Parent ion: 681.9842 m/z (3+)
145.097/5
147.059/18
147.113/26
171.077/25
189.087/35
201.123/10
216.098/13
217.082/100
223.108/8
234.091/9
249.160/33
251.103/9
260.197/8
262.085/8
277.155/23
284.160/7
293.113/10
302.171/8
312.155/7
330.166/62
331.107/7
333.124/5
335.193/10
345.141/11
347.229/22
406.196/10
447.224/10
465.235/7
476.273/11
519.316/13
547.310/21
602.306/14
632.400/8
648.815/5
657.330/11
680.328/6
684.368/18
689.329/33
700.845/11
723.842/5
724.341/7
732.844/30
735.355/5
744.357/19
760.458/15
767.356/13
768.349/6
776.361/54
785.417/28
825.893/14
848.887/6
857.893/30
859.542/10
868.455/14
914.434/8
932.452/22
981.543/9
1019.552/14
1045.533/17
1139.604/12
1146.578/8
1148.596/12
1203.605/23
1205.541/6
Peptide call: TDLYSSC(+71.04)GTLM(+15.99)THAESIK (confidence 90%)
Mods: propionamide on C7 and oxidation on M11
Molecular formula: C85H138N22O32S2
Theoretical neutral mass: 2042.9289 Da
Explained intensity: 78%
Bonds covered: 16 of 17
Neutral mass: 2042.931 Da
Peak assignments:
145.097/5 [unassigned]
147.059/18 [unassigned]
147.113/26 [y1]
171.077/25 [unassigned]
189.087/35 [a2]
201.123/10 [SI internal]
216.098/13 [unassigned]
217.082/100 [b2]
223.108/8 [YS-CO internal]
234.091/9 [SC(+71.04)-CO internal]
249.160/33 [LY-CO internal]
251.103/9 [YS internal]
260.197/8 [y2]
262.085/8 [SC(+71.04) internal]
277.155/23 [LY internal]
284.160/7 [unassigned]
293.113/10 [unassigned]
302.171/8 [a3]
312.155/7 [b3-H2O]
330.166/62 [b3]
331.107/7 [unassigned]
333.124/5 [C(+71.04)GT internal]
335.193/10 [unassigned]
345.141/11 [unassigned]
347.229/22 [y3]
406.196/10 [unassigned]
447.224/10 [unassigned]
465.235/7 [unassigned]
476.273/11 [y4]
519.316/13 [unassigned]
547.310/21 [y5]
602.306/14 [y11++]
632.400/8 [unassigned]
648.815/5 [unassigned]
657.330/11 [y12-CH4SO++]
680.328/6 [y12-H2O++]
684.368/18 [y6]
689.329/33 [y12++]
700.845/11 [y13-CH4SO++]
723.842/5 [y13-H2O++]
724.341/7 [y13-H2O++ isotope]
732.844/30 [y13++]
735.355/5 [unassigned]
744.357/19 [y14-CH4SO++]
760.458/15 [unassigned]
767.356/13 [y14-H2O++]
768.349/6 [unassigned]
776.361/54 [y14++]
785.417/28 [y7]
825.893/14 [y15-CH4SO++]
848.887/6 [y15-H2O++]
857.893/30 [y15++]
859.542/10 [unassigned]
868.455/14 [y8-CH4SO]
914.434/8 [y16++]
932.452/22 [y8]
981.543/9 [y9-CH4SO]
1019.552/14 [unassigned]
1045.533/17 [y9]
1139.604/12 [y11-CH4SO]
1146.578/8 [y10]
1148.596/12 [unassigned]
1203.605/23 [y11]
1205.541/6 [unassigned]

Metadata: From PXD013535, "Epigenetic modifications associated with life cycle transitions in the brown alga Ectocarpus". The analysed material came from Ectocarpus siliculosus. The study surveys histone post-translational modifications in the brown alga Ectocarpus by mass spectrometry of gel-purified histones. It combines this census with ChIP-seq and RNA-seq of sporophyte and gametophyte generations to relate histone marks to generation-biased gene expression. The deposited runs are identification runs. Sample details: strain: Ec32; material: histones from isolated nuclei; extract: acid-extracted histones, SDS-PAGE gel band, protease digest. The proteins were cleaved with trypsin. Fragmentation: HCD; instrument: Q Exactive HF-X.